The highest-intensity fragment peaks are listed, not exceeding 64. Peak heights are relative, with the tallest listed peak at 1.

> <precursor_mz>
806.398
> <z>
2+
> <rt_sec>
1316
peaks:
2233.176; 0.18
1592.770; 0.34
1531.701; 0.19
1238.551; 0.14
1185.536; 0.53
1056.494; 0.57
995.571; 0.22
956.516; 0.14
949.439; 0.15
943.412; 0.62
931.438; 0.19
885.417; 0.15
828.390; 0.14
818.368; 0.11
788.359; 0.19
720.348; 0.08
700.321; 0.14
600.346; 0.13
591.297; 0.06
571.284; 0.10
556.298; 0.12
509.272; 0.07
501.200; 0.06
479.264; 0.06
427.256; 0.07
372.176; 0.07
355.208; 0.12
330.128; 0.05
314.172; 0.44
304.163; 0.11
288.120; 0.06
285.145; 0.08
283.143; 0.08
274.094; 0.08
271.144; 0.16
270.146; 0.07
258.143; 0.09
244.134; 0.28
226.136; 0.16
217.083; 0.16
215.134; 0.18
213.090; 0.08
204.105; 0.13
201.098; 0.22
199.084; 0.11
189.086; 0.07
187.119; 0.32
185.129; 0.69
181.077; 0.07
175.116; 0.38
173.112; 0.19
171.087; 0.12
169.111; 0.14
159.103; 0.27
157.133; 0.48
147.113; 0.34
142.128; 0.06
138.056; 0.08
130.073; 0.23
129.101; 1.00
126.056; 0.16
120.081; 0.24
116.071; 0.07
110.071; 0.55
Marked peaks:
y1+ +K 147.11
y3+ +HA 355.21
y5+ +ES 571.28
y6+ +E 700.32
y7+ +Q 828.39
y8+ +D 943.41
y9+ +I 1056.49
y10+ +E 1185.54
b2+ +LA 185.13
b3+ +E 314.17
b4+ +L 427.26
b5+ +E 556.30
y1-H2O+ 129.10
a2+ 157.13
ELE internal 372.18
imm(H) 110.07
Likeliest peptide: LAELEIDQEESHAK
Estimated confidence: 99%
Could also be: none close
Elemental formula: C68H110N18O27
Share of listed intensity explained: 46%
Order not shown by the fragments: L1-A2, E10-S11, H12-A13

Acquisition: The sample was taken from Acipenser baerii. Digestion of the proteins employed trypsin. Instrument for these spectra: Orbitrap Exploris 480.